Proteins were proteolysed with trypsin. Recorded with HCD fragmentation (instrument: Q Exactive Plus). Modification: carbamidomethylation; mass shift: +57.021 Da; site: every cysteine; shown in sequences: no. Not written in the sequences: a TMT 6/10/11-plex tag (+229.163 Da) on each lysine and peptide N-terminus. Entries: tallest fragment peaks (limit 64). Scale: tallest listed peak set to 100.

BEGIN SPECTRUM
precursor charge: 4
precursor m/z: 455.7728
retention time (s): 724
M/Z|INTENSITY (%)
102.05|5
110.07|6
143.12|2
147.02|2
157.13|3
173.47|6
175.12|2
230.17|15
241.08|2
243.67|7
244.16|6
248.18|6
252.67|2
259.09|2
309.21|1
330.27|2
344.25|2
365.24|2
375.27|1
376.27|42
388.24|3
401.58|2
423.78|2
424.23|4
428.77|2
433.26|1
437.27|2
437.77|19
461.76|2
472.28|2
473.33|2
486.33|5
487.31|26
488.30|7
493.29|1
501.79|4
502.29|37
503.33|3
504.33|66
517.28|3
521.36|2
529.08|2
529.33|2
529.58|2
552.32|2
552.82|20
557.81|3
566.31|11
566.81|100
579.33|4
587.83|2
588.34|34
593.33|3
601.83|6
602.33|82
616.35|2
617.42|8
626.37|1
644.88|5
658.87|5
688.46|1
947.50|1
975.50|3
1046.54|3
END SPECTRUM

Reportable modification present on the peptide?
No, none to report.

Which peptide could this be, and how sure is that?
* GTEKEEAIQK (prob. 0.99)

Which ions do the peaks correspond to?
102.05 [E immonium] | 230.17 [tag ion] | 241.08 [int EE-H2O] | 244.16 [y2-NH3²⁺] | 252.67 [y2²⁺] | 259.09 [int EE] | 309.21 [y3²⁺] | 376.27 [y1] | 388.24 [b2] | 428.77 [b4-H2O²⁺] | 437.77 [b4²⁺] | 486.33 [y2-H2O] | 487.31 [y2-NH3] | 493.29 [b5-H2O²⁺] | 502.29 [b5²⁺] | 504.33 [y2] | 517.28 [b3] | 557.81 [b6-H2O²⁺] | 566.81 [b6²⁺] | 593.33 [b7-H2O²⁺] | 602.33 [b7²⁺] | 616.35 [int EKE] | 617.42 [y3] | 658.87 [b8²⁺] | 688.46 [y4]

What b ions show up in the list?
b2, b3, b4, b5, b6, b7 and b8.

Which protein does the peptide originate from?
Guanylate kinase (CTHT_0035690, G0S705, Chaetomium thermophilum), residues 142 to 151.

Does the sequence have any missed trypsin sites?
Missed cleavages: 1; C-terminal to K4.

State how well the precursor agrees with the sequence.
Expected m/z 455.7738; deviation -2.1 ppm.